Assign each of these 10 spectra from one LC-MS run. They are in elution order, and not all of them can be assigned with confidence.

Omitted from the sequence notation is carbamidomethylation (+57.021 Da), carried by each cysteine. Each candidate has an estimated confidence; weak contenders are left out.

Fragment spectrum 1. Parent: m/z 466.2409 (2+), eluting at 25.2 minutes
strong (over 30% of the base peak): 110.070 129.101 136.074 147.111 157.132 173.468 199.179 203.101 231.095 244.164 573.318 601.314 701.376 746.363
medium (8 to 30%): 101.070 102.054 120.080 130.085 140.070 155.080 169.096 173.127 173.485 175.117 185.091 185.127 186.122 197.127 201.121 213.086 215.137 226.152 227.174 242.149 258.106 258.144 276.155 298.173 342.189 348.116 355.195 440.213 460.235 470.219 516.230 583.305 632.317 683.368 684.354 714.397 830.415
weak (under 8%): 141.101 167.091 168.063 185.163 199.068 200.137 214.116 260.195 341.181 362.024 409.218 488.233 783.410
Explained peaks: 244.164 -> y2; 203.101 -> a2; 129.101 -> y1-H2O; 701.376 -> y6; 231.095 -> b2; 573.318 -> y5; 147.111 -> y1; 684.354 -> y6-NH3; 101.070 -> Q immonium; 460.235 -> y4; 355.195 -> y3-H2O; 102.054 -> E immonium; 226.152 -> y2-H2O; 130.085 -> y1-NH3; 830.415 -> y7; 213.086 -> b2-H2O; 342.189 -> y6-H2O++; 683.368 -> y6-H2O
Putative peptide: TEQLSEPK [secure, 98%]
Mods: none
Molecular formula: C39H66N10O16

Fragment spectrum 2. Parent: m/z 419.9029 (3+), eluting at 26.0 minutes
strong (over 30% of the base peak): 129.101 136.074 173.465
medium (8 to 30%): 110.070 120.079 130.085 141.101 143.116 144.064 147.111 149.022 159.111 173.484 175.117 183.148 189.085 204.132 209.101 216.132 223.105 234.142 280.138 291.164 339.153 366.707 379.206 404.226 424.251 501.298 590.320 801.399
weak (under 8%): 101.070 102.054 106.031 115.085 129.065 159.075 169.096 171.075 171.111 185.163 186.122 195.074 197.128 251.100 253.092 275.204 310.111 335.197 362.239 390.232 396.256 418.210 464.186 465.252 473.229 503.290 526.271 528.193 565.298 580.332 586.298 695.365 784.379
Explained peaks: 129.101 -> y1-H2O; 110.070 -> H immonium; 120.079 -> F immonium; 147.111 -> y1; 130.085 -> y1-NH3; 280.138 -> b3; 379.206 -> b4; 209.101 -> b2; 362.239 -> y3; 101.070 -> Q immonium; 526.271 -> b5; 102.054 -> E immonium; 275.204 -> y2
Putative peptide: AHAVFQEISKK [probable, 95%]
Mods: none
Molecular formula: C57H92N16O16
Taxon: Labeo rohita

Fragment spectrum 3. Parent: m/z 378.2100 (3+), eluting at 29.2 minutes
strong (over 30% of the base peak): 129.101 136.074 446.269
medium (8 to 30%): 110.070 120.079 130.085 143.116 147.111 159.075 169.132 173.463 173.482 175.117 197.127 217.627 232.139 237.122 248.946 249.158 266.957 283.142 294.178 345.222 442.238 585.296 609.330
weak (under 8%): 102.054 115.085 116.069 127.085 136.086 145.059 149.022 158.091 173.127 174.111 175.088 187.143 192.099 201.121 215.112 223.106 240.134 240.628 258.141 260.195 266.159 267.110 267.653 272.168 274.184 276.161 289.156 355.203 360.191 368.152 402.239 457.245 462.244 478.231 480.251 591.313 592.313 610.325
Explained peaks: 136.074 -> Y immonium; 129.101 -> y1-H2O; 147.111 -> y1; 110.070 -> H immonium; 120.079 -> F immonium; 130.085 -> y1-NH3; 294.178 -> y2; 457.245 -> y3; 240.628 -> b4++; 289.156 -> b5++; 266.159 -> b2; 480.251 -> b4; 174.111 -> b3-H2O++; 462.244 -> b4-H2O; 360.191 -> internal-PVY
Putative peptide: HKVDPVYFK [probable, 90%]
Mods: none
Molecular formula: C55H81N13O13

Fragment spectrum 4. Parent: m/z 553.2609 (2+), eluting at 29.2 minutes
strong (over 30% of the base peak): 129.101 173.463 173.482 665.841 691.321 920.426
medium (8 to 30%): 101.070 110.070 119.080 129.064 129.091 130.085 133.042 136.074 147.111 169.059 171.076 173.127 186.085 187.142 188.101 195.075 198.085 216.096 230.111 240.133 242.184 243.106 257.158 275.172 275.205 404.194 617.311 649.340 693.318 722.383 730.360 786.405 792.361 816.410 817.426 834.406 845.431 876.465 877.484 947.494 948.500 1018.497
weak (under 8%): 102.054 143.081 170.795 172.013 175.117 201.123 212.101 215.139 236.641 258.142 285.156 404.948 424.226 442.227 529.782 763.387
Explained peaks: 129.101 -> y1-H2O; 691.321 -> y6; 920.426 -> y9; 230.111 -> internal-GAT; 147.111 -> y1; 186.085 -> b2; 792.361 -> y7; 243.106 -> b3; 169.059 -> b2-NH3; 130.085 -> y1-NH3; 275.172 -> y2; 101.070 -> Q immonium; 257.158 -> y2-H2O; 258.142 -> y2-NH3; 212.101 -> internal-GAT-H2O
Putative peptide: GQGATPMGMQK [probable, 95%]
Mods: none
Molecular formula: C44H76N14O15S2

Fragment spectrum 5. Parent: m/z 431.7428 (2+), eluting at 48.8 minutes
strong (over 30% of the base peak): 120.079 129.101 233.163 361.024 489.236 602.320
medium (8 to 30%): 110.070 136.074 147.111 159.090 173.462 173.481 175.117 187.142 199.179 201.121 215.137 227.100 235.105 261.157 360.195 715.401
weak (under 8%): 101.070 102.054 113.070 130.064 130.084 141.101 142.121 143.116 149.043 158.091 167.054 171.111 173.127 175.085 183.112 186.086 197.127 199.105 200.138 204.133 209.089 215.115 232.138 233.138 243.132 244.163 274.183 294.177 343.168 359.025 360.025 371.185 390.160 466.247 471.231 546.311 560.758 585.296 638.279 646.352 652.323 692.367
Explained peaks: 602.320 -> y5; 120.079 -> F immonium; 233.163 -> a2; 489.236 -> y4; 715.401 -> y6; 360.195 -> y3; 175.117 -> y1; 261.157 -> b2; 215.137 -> internal-LE-CO; 343.168 -> y3-NH3; 102.054 -> E immonium; 158.091 -> y1-NH3; 243.132 -> internal-LE; 232.138 -> y2; 215.115 -> y2-NH3; 471.231 -> y4-H2O; 101.070 -> Q immonium; 585.296 -> y5-NH3; 186.086 -> internal-QG
Putative peptide: FLLEQGR [secure, 98%]
Mods: none
Molecular formula: C39H63N11O11

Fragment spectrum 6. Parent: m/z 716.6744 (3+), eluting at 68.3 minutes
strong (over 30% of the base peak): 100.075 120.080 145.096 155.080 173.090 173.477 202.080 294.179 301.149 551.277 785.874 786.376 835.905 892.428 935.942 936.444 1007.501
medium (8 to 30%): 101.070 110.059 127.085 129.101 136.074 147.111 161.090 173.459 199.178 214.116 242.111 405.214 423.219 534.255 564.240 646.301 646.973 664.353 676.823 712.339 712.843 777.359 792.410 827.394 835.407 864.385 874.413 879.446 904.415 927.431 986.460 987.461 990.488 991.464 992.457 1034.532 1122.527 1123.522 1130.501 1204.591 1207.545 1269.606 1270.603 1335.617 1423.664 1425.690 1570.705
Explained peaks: no ion series assigned
Putative peptide: none found

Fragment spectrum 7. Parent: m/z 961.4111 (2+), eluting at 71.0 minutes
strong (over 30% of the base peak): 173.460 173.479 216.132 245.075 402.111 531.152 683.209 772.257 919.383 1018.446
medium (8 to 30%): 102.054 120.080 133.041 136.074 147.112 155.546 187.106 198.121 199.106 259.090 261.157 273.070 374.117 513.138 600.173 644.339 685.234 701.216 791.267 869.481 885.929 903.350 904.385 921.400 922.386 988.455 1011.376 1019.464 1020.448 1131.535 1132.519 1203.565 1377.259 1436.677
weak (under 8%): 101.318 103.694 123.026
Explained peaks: no ion series assigned
Putative peptide: no confident match

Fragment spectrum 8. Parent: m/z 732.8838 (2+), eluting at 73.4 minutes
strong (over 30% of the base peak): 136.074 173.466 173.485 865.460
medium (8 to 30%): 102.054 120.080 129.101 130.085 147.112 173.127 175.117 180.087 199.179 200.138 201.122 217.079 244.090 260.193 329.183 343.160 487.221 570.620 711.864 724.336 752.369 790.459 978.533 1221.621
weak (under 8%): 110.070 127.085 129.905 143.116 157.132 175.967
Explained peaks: 865.460 -> y7; 136.074 -> Y immonium; 752.369 -> y6; 129.101 -> y1-H2O; 978.533 -> y8; 147.112 -> y1; 1221.621 -> y10; 260.193 -> y2; 130.085 -> y1-NH3; 487.221 -> b5; 102.054 -> E immonium
Putative peptide: SGVNEIIAEEYLK [secure, 98%]
Mods: none
Molecular formula: C65H105N15O23
Taxon: Labeo rohita

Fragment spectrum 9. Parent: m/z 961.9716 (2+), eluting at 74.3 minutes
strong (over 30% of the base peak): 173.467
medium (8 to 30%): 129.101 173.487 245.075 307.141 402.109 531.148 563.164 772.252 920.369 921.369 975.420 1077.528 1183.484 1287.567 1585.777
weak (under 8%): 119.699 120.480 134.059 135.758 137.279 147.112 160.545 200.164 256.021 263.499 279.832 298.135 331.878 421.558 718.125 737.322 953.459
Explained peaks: no ion series assigned
Putative peptide: no peptide assigned

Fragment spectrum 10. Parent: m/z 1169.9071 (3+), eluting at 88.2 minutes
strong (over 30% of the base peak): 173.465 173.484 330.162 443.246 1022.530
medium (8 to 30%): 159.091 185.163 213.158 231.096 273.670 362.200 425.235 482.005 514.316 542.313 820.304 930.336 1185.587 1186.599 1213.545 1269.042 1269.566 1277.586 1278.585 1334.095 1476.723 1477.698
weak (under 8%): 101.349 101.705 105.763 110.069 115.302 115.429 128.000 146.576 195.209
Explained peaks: no ion series assigned
Putative peptide: no reliable match

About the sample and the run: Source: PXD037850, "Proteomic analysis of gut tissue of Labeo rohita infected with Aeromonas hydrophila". Source organism: Labeo rohita. Proteomic comparison of intestine tissue of Labeo rohita (rohu) infected with Aeromonas hydrophila versus PBS-injected controls, sampled 48 hours after challenge. Label-free discovery proteomics on four pooled samples per group, with targeted SRM validation. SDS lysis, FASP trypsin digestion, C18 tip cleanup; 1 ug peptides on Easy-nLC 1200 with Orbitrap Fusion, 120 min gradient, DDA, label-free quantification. The sample: material: intestine tissue; treatment: vehicle (PBS injection); time: 48 hours post infection. Digestion protease: trypsin. Instrument: Orbitrap Fusion, HCD.